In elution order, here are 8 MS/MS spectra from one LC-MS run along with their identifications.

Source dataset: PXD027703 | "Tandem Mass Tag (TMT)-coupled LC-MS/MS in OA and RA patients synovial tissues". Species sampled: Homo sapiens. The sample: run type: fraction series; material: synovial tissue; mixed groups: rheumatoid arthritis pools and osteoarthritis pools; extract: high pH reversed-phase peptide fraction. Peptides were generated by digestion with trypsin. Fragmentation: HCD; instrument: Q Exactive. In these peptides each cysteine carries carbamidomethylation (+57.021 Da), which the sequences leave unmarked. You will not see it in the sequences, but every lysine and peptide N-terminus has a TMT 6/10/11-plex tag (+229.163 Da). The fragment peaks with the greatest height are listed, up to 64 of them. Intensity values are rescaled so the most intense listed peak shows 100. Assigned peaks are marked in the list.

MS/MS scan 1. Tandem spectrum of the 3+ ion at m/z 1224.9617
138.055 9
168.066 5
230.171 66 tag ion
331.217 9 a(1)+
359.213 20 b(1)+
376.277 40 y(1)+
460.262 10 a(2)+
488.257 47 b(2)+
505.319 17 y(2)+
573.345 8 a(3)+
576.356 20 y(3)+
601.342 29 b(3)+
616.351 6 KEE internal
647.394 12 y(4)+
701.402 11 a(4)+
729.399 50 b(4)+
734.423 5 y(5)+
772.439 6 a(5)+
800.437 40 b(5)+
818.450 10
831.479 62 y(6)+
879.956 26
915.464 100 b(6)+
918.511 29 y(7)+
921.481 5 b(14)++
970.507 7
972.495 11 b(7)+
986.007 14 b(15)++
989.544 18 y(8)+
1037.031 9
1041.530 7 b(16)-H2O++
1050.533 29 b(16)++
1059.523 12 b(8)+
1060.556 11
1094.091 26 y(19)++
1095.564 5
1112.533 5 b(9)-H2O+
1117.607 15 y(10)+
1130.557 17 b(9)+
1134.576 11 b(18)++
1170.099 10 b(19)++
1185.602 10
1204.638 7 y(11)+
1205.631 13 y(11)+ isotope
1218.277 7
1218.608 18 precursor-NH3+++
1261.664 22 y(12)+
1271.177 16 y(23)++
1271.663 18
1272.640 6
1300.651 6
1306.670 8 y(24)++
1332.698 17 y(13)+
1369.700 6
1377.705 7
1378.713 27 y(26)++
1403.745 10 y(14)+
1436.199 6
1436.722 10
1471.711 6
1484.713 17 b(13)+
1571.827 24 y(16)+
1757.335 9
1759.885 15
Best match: EELQAN[Deamidated]GSAPAADKEEPAAAGSGAASPSAAEK isolated at M+2
P(correct): 0.90
Also possible: none

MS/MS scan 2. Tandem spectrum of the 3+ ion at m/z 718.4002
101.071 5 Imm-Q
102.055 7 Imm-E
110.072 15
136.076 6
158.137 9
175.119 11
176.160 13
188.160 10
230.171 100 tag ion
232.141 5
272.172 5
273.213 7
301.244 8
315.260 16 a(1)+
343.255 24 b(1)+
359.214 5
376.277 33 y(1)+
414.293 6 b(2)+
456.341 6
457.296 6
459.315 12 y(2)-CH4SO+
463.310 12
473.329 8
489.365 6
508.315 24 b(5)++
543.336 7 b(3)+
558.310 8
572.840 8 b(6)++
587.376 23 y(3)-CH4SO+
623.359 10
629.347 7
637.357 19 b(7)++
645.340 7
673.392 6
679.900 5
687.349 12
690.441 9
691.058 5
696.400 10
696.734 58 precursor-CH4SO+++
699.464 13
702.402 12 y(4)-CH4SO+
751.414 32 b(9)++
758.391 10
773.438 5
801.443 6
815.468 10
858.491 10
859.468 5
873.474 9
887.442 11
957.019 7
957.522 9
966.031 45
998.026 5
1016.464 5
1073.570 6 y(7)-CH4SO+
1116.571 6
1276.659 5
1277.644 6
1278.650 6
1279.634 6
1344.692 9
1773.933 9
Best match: IAEKDEEIDQM[Oxidation]K isolated at M+1
P(correct): 0.99
Also possible: none

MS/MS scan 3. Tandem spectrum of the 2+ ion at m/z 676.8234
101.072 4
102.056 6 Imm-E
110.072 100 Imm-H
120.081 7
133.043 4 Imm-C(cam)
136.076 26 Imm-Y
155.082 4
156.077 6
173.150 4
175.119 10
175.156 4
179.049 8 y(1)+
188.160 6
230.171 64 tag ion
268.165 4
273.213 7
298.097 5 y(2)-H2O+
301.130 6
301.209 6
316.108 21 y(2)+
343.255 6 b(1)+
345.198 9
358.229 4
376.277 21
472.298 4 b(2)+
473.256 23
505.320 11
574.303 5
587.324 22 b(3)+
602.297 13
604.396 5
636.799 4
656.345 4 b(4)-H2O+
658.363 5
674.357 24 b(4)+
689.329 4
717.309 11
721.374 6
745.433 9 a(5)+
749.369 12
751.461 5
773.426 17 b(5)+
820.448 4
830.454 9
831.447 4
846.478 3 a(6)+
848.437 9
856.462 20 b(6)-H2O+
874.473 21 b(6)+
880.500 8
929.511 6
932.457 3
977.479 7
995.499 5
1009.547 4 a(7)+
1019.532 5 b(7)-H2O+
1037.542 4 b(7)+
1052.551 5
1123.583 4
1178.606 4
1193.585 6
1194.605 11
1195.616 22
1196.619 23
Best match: LEDSVTYHC
P(correct): 0.99
Also possible: none

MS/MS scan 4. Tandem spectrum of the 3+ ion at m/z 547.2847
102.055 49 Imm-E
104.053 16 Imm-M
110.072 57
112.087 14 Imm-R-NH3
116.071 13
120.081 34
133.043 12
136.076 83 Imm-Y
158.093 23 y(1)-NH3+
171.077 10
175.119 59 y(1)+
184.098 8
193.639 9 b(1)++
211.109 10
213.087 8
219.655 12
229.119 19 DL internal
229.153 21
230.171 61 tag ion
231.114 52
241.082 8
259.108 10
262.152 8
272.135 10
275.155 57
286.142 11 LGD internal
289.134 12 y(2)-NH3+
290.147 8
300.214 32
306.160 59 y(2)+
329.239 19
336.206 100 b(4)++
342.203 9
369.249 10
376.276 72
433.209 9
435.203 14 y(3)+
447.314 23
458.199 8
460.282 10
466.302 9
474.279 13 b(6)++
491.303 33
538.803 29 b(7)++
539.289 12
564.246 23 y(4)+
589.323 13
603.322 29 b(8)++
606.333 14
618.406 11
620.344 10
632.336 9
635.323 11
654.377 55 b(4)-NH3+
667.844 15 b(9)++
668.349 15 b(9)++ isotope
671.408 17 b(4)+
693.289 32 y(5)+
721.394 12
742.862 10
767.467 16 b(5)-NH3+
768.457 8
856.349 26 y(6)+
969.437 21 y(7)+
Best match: RLGDLYEEEMR
P(correct): 0.99
Also possible: none

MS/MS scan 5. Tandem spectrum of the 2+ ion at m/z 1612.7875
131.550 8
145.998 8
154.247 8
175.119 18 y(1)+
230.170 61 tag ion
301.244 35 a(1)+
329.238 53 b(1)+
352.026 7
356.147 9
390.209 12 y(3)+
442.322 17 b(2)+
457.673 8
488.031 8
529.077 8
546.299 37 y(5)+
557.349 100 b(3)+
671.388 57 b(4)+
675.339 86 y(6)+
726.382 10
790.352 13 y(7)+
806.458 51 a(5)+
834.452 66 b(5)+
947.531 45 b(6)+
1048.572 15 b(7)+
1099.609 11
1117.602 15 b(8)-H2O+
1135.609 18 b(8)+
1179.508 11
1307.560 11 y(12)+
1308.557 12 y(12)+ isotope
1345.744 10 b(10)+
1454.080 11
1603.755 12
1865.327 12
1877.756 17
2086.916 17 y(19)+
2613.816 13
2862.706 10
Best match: VLDNYLTSPLPEEVDETSAEDEGVSQR isolated at M+3
P(correct): 0.99
Also possible: none

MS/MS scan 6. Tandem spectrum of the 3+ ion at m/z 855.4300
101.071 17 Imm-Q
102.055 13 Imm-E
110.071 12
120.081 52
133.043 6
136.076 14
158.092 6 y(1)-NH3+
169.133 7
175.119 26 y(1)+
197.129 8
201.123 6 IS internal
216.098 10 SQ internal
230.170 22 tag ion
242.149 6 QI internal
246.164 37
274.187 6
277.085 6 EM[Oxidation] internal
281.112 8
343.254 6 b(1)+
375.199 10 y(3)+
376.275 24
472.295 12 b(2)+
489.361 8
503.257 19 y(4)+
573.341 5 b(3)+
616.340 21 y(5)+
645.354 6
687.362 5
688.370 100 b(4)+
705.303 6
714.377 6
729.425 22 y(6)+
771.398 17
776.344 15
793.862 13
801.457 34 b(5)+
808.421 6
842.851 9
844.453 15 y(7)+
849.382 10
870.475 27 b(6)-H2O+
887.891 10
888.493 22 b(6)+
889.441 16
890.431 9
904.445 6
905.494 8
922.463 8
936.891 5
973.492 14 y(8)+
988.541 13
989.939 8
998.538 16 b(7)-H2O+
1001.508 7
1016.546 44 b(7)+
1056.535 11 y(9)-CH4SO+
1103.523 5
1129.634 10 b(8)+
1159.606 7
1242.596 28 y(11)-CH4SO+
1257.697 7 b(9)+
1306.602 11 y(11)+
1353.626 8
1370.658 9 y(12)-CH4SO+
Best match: LETDISQIQGEM[Oxidation]EDIIQEAR isolated at M+1
P(correct): 0.98
Also possible: none

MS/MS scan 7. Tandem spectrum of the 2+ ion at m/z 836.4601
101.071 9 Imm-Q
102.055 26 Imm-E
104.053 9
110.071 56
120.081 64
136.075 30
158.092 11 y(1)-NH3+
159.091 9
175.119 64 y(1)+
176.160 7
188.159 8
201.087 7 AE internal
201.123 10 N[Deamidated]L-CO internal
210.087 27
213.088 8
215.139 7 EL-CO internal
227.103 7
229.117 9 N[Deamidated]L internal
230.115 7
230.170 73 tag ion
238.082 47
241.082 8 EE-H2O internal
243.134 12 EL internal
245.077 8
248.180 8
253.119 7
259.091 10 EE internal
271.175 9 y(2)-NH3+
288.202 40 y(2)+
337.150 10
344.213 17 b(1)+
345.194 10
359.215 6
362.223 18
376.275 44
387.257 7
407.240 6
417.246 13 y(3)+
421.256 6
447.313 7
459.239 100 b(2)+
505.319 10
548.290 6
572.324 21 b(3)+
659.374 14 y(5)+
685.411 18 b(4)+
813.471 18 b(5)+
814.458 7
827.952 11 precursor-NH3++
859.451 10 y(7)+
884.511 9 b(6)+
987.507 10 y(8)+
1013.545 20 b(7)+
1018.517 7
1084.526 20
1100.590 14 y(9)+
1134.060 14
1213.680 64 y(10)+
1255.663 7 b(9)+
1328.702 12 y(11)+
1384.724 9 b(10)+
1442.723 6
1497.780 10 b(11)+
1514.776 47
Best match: NN[Deamidated]LLQAELEELR
P(correct): 0.99
Also possible: none

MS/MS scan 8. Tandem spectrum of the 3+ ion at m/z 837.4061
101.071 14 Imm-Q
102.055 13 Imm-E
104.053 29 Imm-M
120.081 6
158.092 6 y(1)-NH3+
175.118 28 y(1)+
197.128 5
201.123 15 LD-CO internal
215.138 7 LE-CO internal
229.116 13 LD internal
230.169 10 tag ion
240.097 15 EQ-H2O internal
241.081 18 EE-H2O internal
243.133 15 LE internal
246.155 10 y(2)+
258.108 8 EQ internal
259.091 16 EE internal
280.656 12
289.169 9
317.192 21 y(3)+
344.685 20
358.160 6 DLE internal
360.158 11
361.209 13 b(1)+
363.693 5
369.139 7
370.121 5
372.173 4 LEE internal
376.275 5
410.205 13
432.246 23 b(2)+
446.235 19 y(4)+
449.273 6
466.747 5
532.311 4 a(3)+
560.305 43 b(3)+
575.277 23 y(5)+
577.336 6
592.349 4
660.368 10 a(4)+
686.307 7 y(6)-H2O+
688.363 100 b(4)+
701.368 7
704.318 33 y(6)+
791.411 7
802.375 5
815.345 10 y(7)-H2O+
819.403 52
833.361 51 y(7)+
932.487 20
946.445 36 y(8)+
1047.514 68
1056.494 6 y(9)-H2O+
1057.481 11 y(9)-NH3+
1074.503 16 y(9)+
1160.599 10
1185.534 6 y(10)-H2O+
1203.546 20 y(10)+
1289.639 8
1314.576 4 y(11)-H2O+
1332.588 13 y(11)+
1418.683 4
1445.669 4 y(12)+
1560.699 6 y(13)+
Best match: MAQQM[Oxidation]LDLEEQLEEEEAAR isolated at M+2
P(correct): 0.99
Also possible: none